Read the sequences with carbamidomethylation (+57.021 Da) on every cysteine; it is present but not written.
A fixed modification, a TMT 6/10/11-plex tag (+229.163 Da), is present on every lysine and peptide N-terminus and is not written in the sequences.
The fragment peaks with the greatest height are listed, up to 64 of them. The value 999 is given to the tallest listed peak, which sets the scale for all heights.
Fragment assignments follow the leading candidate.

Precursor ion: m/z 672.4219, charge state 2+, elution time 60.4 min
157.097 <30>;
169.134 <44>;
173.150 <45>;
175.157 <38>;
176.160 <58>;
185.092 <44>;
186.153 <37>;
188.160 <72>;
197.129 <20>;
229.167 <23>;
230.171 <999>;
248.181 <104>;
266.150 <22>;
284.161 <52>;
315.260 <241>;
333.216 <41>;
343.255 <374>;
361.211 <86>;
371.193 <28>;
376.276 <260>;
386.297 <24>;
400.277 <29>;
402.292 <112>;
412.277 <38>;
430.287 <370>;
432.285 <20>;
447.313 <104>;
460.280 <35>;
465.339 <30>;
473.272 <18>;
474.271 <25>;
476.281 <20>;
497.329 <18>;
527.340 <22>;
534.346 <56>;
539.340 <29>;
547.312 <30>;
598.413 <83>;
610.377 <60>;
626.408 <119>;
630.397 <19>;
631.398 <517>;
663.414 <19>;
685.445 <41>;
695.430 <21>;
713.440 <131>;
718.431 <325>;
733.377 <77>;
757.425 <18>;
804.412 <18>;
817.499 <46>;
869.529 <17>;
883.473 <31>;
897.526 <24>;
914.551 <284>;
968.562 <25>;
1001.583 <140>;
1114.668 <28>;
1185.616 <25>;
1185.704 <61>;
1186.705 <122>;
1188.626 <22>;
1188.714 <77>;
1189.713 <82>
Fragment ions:
m/z 376.276: y1
m/z 447.313: y2
m/z 534.346: y3
m/z 631.398: y4
m/z 718.431: y5
m/z 817.499: y6
m/z 914.551: y7
m/z 1001.583: y8
m/z 343.255: b1
m/z 430.287: b2
m/z 527.340: b3
m/z 626.408: b4
m/z 713.440: b5
m/z 897.526: b7
m/z 968.562: b8
m/z 412.277: b2-18
m/z 695.430: b5-18
m/z 315.260: a1
m/z 402.292: a2
m/z 598.413: a4
m/z 685.445: a5
m/z 869.529: a7
m/z 663.414: prec-18^2
m/z 157.097: internal SP-28
m/z 169.134: internal PV-28
m/z 185.092: internal SP
m/z 197.129: internal PV
m/z 266.150: internal SPV-18
m/z 284.161: internal SPV
m/z 371.193: internal SPVS
m/z 230.171: whole tag
Hits:
1. LSPVSPSAK	secure, 99%
Modified residues: only the fixed ones
Error: +4.9 ppm
Backbone bonds with an ion: 8 of 8
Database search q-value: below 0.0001
From protein: Ankyrin-2 (Ank2, Q8C8R3)
Protein positions: 1815-1823
Measured neutral mass: 1342.829 Da
Likely co-fragmented peptide: MVSADAYK, charge 2, m/z 671.88; its peaks: b2 460.280, y2 539.340, b3 547.312, y3 610.377, b5 733.377, b6 804.412, y6 883.473

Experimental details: Source organism: Mus musculus. Enzymatic digestion was performed using trypsin. Mass spectrometer: Orbitrap Fusion Lumos.